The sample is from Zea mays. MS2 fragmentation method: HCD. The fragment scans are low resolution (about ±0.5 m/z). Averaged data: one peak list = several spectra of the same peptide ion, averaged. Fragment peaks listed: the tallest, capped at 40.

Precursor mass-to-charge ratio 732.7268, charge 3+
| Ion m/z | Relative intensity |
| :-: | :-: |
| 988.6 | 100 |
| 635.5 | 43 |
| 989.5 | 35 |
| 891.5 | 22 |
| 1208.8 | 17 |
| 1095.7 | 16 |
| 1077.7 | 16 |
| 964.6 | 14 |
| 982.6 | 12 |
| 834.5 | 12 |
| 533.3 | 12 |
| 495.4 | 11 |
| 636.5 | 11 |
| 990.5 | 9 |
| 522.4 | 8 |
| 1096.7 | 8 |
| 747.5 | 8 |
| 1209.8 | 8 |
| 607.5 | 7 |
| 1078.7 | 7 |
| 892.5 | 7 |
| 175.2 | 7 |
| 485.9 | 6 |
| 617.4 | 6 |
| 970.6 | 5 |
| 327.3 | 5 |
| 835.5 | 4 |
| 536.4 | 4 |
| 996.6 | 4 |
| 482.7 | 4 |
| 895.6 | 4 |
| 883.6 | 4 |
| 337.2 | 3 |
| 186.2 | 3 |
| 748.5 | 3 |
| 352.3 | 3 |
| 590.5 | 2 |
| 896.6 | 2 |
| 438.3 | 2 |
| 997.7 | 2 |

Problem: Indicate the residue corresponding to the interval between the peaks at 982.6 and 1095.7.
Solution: Gap: 113.1 | Match: leucine or isoleucine (L/I) | Residue mass: 113.1

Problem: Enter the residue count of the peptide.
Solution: A total of 21 residues.

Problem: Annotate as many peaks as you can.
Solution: 175.2 -> y_1, 485.9 -> y_10-18(2+), 522.4 -> b_5, 533.3 -> y_5, 607.5 -> a_6, 617.4 -> b_6-18, 635.5 -> b_6, 636.5 -> b_6 13C, 747.5 -> y_7, 748.5 -> y_7 13C, 834.5 -> y_8, 835.5 -> y_8 13C, 891.5 -> y_9, 892.5 -> y_9 13C, 895.6 -> b_8, 896.6 -> b_8 13C, 964.6 -> b_9-18, 970.6 -> y_10-18, 982.6 -> b_9, 988.6 -> y_10, 989.5 -> y_10 13C, 1077.7 -> b_10-18, 1078.7 -> b_10-18 13C, 1095.7 -> b_10, 1096.7 -> b_10 13C, 1208.8 -> b_11, 1209.8 -> b_11 13C

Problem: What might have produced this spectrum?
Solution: VLATHLPYSLLPGSITGDGER
Confidence: high, 99%
Other possibilities: -